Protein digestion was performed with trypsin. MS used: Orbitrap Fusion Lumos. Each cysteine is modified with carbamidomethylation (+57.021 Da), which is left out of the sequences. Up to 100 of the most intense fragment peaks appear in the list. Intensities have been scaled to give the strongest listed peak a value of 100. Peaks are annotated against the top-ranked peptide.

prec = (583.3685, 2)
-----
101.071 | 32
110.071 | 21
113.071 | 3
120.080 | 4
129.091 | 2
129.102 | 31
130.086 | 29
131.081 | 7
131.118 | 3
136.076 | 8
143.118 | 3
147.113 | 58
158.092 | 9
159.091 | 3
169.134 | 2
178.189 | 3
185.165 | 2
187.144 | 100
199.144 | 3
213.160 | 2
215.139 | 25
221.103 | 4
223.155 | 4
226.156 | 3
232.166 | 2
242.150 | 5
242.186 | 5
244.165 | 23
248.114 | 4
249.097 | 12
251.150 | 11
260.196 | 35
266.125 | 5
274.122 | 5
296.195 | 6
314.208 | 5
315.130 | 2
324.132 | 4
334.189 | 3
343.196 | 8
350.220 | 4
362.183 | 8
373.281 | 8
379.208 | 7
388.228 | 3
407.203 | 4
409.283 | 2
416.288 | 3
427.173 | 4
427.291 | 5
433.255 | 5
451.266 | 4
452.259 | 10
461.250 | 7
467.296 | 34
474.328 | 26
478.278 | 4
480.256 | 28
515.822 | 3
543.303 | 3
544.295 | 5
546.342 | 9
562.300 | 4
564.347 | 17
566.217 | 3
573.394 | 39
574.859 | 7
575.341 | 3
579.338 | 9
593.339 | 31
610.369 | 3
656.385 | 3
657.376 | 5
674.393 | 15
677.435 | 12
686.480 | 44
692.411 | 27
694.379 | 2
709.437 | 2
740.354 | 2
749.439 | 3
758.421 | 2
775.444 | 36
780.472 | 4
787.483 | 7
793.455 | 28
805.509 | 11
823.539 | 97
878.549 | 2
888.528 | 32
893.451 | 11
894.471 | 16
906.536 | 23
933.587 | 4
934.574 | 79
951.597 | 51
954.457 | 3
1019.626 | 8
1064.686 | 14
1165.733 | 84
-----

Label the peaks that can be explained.
101.07  imm. Q
110.07  imm. H
129.10  y1-H2O
130.09  y1-NH3
147.11  y1
185.17  internal-IV-CO
187.14  a2
213.16  internal-IV
215.14  b2
223.16  internal-HI-CO
242.15  internal-LQ
242.19  y2-H2O
251.15  internal-HI
260.20  y2
266.13  internal-QH
296.20  internal-IVT-H2O
314.21  internal-IVT
343.20  b3
350.22  internal-HIV
373.28  y3
379.21  internal-LQH
388.23  b7-H2O^2+
427.29  internal-IVTL
451.27  internal-HIVT
452.26  a4
467.30  y8-H2O^2+
474.33  y4
478.28  internal-QHIV
480.26  b4
573.39  y5
574.86  precursor-NH3^2+
593.34  b5
674.39  b6-H2O
686.48  y6
692.41  b6
775.44  b7-H2O
793.46  b7
823.54  y7
878.55  a8
888.53  b8-H2O
906.54  b8
933.59  y8-H2O
934.57  y8-NH3
951.60  y8
1019.63  b9
1064.69  y9
1165.73  precursor

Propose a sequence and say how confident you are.
TLQHIVTLLK, probability 0.99

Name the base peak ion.
The annotation at m/z 187.144 is a2, which stands for the first 2 residues (TL), charge 1+, minus CO.

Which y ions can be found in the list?
y1, y2, y3, y4, y5, y6, y7, y8 and y9.

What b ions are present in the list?
b2, b3, b4, b5, b6, b7, b8 and b9.